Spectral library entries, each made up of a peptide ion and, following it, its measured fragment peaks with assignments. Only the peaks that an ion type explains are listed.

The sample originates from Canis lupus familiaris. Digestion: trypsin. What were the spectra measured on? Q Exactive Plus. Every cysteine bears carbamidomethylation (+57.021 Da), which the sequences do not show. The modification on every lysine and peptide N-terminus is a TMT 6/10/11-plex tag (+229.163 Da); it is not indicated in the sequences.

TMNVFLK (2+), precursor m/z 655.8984
<pre>
[120.081] 33 = immonium F
[230.170] 100 = cleaved tag
[331.218] 17 = b1
[376.276] 46 = y1
[576.300] 12 = b3
[636.428] 9 = y3
[647.379] 9 = p-NH3++
[822.437] 11 = b5
</pre>
Match probability: 99%

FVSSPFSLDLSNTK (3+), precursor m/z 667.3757
<pre>
[120.081] 11 = immonium F
[173.128] 23 = int SL-CO
[201.123] 30 = int SL
[217.133] 13 = int PF-CO
[229.118] 9 = int LD
[230.170] 47 = cleaved tag
[245.129] 7 = int PF
[314.150] 20 = int SPF-H2O
[316.150] 18 = int SLD
[332.160] 10 = int SPF
[376.276] 55 = y1
[377.238] 18 = b1
[476.307] 19 = b2
[477.322] 34 = y2
[545.328] 6 = b3-H2O
[560.272] 10 = int PFSLD
[563.339] 20 = b3
[574.340] 12 = y3-NH3
[591.366] 35 = y3
[622.375] 11 = a4
[632.360] 39 = b4-H2O
[650.371] 100 = b4
[660.388] 10 = y4-H2O
[661.373] 19 = p-H2O+++
[678.398] 57 = y4
[791.482] 13 = y5
[866.496] 9 = a6
[889.485] 6 = y6-NH3
[894.491] 25 = b6
[906.510] 15 = y6
[963.514] 21 = b7-H2O
[981.522] 21 = b7
[1209.634] 21 = b9
</pre>
Match probability: 99%

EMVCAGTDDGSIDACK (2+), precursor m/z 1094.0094
<pre>
[230.170] 100 = cleaved tag
[331.218] 18 = a1
[359.212] 62 = b1
[376.275] 30 = y1
[462.256] 19 = a2
[490.253] 62 = b2
[536.305] 25 = y2
[561.326] 17 = a3
[589.319] 43 = b3
[607.343] 81 = y3
[721.356] 8 = a4
[722.370] 26 = y4
[749.357] 31 = b4
[820.391] 19 = b5
[835.449] 7 = y5
[877.411] 7 = b6
[979.508] 40 = y7
[1084.997] 17 = p-H2O++
[1208.518] 35 = b9
[1367.624] 12 = y11
[1438.649] 12 = y12
[1580.668] 23 = b13
[1581.694] 8 = y13-NH3
</pre>
Match probability: 99%